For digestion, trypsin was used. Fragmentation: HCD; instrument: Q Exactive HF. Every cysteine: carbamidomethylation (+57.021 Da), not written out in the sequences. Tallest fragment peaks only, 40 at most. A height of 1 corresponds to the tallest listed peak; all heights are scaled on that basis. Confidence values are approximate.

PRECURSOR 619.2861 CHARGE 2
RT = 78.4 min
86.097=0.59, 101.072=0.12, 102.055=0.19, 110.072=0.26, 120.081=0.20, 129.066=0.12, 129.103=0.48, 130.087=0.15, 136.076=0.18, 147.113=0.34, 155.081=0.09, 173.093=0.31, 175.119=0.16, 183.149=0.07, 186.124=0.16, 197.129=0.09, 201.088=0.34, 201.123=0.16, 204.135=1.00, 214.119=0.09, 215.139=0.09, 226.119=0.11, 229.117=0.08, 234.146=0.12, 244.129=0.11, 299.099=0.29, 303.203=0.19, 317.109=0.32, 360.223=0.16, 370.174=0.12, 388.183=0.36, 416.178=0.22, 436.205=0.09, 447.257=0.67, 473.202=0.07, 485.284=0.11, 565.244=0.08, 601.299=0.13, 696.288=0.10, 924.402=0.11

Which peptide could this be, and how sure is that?
AELDLMESDSK, probability 99%

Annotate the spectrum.
147.113: y1+
234.146: y2+
436.205: y4+
565.244: y5+
696.288: y6+
924.402: y8+
201.088: b2+
129.103: y1-H2O+
130.087: y1-NH3+
173.093: a2+
86.097: immonium L/I
102.055: immonium E